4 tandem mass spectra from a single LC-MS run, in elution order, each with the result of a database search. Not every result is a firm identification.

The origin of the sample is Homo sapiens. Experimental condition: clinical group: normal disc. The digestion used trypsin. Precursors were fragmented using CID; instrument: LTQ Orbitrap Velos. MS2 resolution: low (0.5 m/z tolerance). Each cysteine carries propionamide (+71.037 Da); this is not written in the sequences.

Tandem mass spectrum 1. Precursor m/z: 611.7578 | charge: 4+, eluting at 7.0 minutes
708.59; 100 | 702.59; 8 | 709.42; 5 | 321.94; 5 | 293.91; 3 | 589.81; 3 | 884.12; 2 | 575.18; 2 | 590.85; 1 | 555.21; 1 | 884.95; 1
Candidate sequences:
  FCPDGSPSECHEHADCVLER (toss-up)
Marked peaks: 708.59 y18+++; 321.94 b2+; 589.81 y14+++; 884.12 y14++

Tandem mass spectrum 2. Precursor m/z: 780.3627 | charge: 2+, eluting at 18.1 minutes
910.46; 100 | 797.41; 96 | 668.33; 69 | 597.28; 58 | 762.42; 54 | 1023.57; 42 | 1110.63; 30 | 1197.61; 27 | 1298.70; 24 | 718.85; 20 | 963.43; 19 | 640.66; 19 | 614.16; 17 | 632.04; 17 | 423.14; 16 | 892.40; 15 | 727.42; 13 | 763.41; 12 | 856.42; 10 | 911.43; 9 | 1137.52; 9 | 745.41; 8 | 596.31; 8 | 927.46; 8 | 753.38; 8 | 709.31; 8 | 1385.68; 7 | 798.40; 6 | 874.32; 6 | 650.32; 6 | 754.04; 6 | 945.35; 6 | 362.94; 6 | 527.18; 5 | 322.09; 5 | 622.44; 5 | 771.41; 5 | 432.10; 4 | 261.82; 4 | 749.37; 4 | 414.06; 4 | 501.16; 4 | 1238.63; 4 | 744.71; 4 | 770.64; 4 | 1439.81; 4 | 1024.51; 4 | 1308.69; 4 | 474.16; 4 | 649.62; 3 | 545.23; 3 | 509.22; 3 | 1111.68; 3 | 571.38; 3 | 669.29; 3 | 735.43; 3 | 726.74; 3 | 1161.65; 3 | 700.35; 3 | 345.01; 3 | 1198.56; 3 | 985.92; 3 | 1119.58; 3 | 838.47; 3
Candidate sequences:
  CSTSSLLEACTFR (near certain)
Elemental formula: C64H106N18O23S2; Organism: Homo sapiens; Stretches of unproven order: C1-S2, F12-R13
Marked peaks: 910.46 y7+; 797.41 y6+; 668.33 y5+; 597.28 y4+; 1023.57 y8+; 1110.63 y9+; 1197.61 y10+; 1298.70 y11+; 963.43 b9+; 423.14 y3+; 892.40 b8+; 763.41 b7+; 911.43 y7+ M+1; 1137.52 b10+; 745.41 b7-H2O+; 798.40 y6+ M+1; 874.32 b8-H2O+; 945.35 b9-H2O+; 322.09 y2+; 771.41 p-H2O++; 432.10 b4-H2O+; 1238.63 b11+; 1024.51 y8+ M+1; 509.22 a5+; 1111.68 y9+ M+1; 669.29 y5+ M+1; 735.43 a7+; 1198.56 y10+ M+1; 1119.58 b10-H2O+

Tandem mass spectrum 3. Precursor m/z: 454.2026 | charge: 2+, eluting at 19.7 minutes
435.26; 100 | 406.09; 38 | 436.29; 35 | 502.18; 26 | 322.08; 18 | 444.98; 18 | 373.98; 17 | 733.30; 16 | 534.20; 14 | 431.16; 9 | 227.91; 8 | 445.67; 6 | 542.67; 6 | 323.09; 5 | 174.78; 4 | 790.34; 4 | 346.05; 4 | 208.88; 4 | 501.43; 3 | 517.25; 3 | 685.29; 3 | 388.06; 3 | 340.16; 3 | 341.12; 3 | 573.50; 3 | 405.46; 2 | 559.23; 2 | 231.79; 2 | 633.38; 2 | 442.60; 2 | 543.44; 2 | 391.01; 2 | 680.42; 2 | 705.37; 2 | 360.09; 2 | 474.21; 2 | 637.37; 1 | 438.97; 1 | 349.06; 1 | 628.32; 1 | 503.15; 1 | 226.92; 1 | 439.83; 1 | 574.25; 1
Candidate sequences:
  [Gln->pyro-Glu]-QYVQGCGV (near certain)
Elemental formula: C39H58N10O13S; Organism: Homo sapiens; Stretches of unproven order: Q1-V3
Marked peaks: 406.09 y4+; 502.18 b4+; 444.98 p-H2O++; 373.98 b3+; 733.30 b6+; 534.20 y5+; 790.34 b7+; 346.05 a3+; 517.25 y5-NH3+; 388.06 y4-H2O+; 559.23 b5+; 503.15 b4+ M+1

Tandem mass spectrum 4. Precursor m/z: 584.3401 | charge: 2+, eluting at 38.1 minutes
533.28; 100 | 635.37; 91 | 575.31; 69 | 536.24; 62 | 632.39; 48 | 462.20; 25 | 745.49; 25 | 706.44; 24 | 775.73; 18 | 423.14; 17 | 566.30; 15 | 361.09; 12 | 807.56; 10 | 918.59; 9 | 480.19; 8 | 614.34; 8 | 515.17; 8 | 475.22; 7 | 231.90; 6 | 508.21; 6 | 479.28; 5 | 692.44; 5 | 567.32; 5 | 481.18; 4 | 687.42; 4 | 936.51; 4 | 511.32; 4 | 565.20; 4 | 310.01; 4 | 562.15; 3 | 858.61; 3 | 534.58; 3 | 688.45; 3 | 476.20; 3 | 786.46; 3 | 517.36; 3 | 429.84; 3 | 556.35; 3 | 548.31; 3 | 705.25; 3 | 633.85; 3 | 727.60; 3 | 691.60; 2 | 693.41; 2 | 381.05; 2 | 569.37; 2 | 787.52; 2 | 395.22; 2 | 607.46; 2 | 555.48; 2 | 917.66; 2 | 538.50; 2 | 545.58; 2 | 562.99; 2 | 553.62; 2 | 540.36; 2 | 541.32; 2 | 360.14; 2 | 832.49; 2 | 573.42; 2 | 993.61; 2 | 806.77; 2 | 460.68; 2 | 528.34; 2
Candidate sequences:
  GRPAPKVTWR (near certain)
Elemental formula: C53H86N18O12; Organism: Homo sapiens; Stretches of unproven order: G1-A4
Marked peaks: 575.31 p-H2O++; 462.20 y3+; 706.44 b7+; 361.09 y2+; 807.56 b8+; 479.28 b5+; 936.51 y8-H2O+; 786.46 y6+; 607.46 b6+; 993.61 b9+